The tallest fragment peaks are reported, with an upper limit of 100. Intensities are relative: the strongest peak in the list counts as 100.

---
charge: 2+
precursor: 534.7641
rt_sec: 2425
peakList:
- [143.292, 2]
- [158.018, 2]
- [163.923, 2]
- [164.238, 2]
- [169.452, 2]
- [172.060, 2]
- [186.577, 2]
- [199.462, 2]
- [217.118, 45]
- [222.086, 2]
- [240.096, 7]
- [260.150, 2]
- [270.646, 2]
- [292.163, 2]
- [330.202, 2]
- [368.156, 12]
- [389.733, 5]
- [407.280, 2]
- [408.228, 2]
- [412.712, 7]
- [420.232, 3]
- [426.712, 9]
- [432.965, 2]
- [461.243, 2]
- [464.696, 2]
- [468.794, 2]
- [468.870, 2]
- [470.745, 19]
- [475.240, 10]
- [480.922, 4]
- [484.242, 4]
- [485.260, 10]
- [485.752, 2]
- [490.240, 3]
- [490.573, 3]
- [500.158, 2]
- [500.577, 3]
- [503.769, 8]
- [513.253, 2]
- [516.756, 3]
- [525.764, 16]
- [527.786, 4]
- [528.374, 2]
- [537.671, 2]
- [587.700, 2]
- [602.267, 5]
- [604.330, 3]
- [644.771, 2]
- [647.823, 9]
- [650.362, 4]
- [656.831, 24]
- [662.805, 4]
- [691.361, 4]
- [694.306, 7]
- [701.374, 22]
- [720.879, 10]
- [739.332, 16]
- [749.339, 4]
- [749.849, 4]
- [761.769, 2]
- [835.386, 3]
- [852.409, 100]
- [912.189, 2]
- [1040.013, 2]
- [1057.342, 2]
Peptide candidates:
1. (-17.03)-QQQPHHIPT - confident
PTMs: cyclisation to pyroglutamate on the N-terminus; Chemical formula: C47H69N15O14; Calculated monoisotopic mass: 1067.5148 Da; Error: -1.1 ppm; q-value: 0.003; Protein match: LIM and SH3 domain protein 1 (LASP1, Q14847); Position in protein: 158-166; Neutral mass: 1067.514 Da; Residues the ladder does not order: Q1-Q2
Fragment assignments:
mz,ion
217.118,y2
222.086,b2-H2O
240.096,b2
330.202,y3
368.156,b3
426.712,b7(2+)
475.240,b8(2+)
485.260,int PHHI
525.764,precursor-H2O(2+)
602.267,b5
604.330,y5
701.374,y6
739.332,b6
835.386,b7-NH3
852.409,b7

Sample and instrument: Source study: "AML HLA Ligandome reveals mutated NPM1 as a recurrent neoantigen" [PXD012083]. Source organism: Homo sapiens. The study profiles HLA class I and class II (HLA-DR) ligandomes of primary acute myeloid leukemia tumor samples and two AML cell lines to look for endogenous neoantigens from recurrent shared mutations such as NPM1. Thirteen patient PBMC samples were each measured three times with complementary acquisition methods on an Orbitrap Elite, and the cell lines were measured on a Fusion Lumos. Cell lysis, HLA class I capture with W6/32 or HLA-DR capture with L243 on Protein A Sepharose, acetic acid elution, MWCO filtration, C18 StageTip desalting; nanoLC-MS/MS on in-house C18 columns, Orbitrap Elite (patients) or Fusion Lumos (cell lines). The sample: material: peripheral blood mononuclear cells; clinical group: acute myeloid leukemia; extract: HLA-bound peptides (immunoprecipitation). No digest: the peptides were measured without adding a protease. The spectra were recorded with CID fragmentation.